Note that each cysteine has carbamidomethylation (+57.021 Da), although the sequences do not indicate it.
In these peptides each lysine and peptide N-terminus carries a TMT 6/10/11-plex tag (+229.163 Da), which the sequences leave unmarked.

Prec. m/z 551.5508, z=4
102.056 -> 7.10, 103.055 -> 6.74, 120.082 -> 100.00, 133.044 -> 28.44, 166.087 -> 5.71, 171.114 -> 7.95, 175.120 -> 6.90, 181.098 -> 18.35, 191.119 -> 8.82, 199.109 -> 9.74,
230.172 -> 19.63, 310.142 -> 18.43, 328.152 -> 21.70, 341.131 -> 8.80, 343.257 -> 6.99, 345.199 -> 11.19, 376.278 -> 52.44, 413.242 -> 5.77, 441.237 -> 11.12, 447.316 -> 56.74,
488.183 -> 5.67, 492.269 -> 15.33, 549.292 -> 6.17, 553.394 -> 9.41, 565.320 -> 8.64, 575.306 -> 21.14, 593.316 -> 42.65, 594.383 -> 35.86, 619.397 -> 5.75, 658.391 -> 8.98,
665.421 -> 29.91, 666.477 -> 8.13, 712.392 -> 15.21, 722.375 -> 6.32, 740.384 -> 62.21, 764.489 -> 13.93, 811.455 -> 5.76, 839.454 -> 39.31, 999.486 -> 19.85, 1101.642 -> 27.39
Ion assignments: 102.056 [E immonium], 120.082 [F immonium], 133.044 [C(cam) immonium], 171.114 [internal VA], 181.098 [internal PT-18], 199.109 [internal PT], 230.172 [tag ion], 310.142 [internal PTE-18], 328.152 [internal PTE], 345.199 [b1], 376.278 [y1], 413.242 [internal EIVA], 441.237 [internal PTEI], 447.316 [y2], 488.183 [internal CPTE], 492.269 [b2], 565.320 [a3], 575.306 [b3-18], 593.316 [b3], 594.383 [y3], 665.421 [y4], 712.392 [a4], 722.375 [b4-18], 740.384 [b4], 764.489 [y5], 811.455 [a5], 839.454 [b5], 999.486 [b6]
Peptide: DFTFVCPTEIVAFAK
Reliability: 0.99
Runners-up: none found
Elemental formula: C98[13C]8H161N19[15N]2O27S; Calculated mass: 2202.1801 Da; Matched intensity: 86%; Backbone bonds with an ion: 11 of 14; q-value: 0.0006; From protein: Alkyl hydroperoxide reductase C (H16_A1460, Q0KBM6); Residues: 52-66; Order not shown by the fragments: P7-I10

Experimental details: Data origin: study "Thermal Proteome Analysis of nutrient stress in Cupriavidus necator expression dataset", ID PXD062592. The analysed material came from Cupriavidus necator H16. Sample details: strain: H16; material: cells. The peptides result from digestion with trypsin. What were the spectra measured on? Q Exactive. Fragment peaks have been charge-reduced to 1+ wherever their charge could be determined.